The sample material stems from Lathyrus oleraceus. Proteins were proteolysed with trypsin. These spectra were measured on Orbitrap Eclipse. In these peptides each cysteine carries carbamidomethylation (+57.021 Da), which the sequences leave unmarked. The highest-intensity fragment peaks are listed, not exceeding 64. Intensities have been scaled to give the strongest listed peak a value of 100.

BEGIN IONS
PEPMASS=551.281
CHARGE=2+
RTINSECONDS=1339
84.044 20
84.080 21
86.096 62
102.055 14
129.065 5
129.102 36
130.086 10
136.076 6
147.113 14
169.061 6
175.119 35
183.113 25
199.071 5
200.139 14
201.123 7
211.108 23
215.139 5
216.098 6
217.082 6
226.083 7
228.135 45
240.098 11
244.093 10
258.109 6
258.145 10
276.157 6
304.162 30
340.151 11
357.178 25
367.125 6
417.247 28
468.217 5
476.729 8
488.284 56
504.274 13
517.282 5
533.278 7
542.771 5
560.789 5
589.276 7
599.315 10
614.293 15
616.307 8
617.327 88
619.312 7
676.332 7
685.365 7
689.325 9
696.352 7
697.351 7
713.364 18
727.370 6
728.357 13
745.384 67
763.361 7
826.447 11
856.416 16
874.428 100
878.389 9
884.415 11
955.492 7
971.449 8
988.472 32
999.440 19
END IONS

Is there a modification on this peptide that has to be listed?
No modifications to list.

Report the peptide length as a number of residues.
9 residues long.

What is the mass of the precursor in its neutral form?
It is 1100.547 Da, since (m/z − 1.00728) × 2 gives that value.

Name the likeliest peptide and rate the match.
LNEQEAIER (confident)

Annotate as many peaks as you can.
175.119: y1
304.162: y2
417.247: y3
488.284: y4
617.327: y5
745.384: y6
874.428: y7
988.472: y8
228.135: b2
357.178: b3
599.315: y5-H2O
727.370: y6-H2O
728.357: y6-NH3
856.416: y7-H2O
971.449: y8-NH3
211.108: b2-NH3
340.151: b3-NH3
200.139: a2
542.771: p-NH3²⁺
216.098: int(NE-CO)
226.083: int(NE-H2O)
240.098: int(EQ-H2O)
244.093: int(NE)
258.109: int(EQ)
84.044: imm. E-H2O
86.096: imm. L/I
102.055: imm. E

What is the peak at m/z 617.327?
That's y5 at m/z 617.327, in other words the last 5 residues (EAIER), charge 1+.